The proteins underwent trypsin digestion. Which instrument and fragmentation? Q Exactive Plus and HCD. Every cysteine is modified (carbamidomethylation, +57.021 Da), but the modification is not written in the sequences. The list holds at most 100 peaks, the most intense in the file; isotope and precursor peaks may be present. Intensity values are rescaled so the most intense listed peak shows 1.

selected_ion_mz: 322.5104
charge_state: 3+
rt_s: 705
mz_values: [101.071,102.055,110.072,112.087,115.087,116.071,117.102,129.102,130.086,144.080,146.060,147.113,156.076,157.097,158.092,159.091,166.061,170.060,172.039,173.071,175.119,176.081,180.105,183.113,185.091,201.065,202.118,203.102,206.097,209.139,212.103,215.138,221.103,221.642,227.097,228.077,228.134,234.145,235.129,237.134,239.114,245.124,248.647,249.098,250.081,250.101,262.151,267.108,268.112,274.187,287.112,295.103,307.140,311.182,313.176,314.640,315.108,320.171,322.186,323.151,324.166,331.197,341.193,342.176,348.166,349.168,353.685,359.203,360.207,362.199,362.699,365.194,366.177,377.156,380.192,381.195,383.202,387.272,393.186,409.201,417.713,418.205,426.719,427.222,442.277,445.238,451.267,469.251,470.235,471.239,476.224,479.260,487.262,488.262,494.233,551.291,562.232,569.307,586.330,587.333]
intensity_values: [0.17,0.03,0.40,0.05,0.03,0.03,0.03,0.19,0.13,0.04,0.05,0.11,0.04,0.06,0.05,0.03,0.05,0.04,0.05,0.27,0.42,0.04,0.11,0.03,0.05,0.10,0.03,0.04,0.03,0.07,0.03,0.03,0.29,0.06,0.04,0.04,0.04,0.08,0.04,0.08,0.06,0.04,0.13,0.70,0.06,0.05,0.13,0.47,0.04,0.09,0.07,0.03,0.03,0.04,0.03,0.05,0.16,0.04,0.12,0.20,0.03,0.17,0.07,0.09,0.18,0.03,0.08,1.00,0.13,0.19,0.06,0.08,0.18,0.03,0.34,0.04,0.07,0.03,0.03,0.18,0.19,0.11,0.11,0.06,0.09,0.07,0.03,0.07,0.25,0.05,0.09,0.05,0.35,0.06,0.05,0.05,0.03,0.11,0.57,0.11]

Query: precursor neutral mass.
964.509 Da, i.e. (m/z − 1.00728) × 3.

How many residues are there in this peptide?
Its length is 8 residues.

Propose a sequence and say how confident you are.
IEHVQPSR (99%)

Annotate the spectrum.
359.203 -> y3, 249.098 -> internal EH-H2O, 586.330 -> y5, 267.108 -> internal EH, 175.119 -> y1, 110.072 -> immonium H, 487.262 -> y4, 380.192 -> b3, 470.235 -> y4-NH3, 362.199 -> y6++, 417.713 -> y7-H2O++, 366.177 -> internal EHV, 348.166 -> internal EHV-H2O, 101.071 -> immonium Q, 262.151 -> y2, 360.207 -> y3 isotope, 180.105 -> y3++, 587.333 -> y5 isotope, 569.307 -> y5-NH3, 418.205 -> y7-NH3++, 426.719 -> y7++, 342.176 -> y3-NH3, 237.134 -> internal HV, 353.685 -> y6-NH3++, 365.194 -> internal HVQ, 469.251 -> y4-H2O, 341.193 -> y3-H2O, 209.139 -> internal HV-CO, 362.699 -> y6++ isotope, 239.114 -> internal EH-CO, 157.097 -> internal PS-CO, 427.222 -> y7++ isotope, 488.262 -> y4 isotope, 479.260 -> b4, 185.091 -> internal PS, 471.239 -> y4-NH3 isotope, 250.101 -> internal EH-H2O isotope, 494.233 -> internal EHVQ, 112.087 -> immonium R-NH3, 158.092 -> y1-NH3, 381.195 -> b3 isotope, 228.134 -> internal VQ, 235.129 -> y4-H2O++, 245.124 -> y2-NH3, 268.112 -> internal EH isotope, 451.267 -> a4, 349.168 -> internal EHV-H2O isotope, 215.138 -> a2, 102.055 -> immonium E

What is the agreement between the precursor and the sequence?
By calculation the m/z is 322.5103, which means an error of +0.4 ppm.

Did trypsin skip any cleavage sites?
None.

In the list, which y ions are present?
y1, y2, y3, y4, y5, y6 and y7.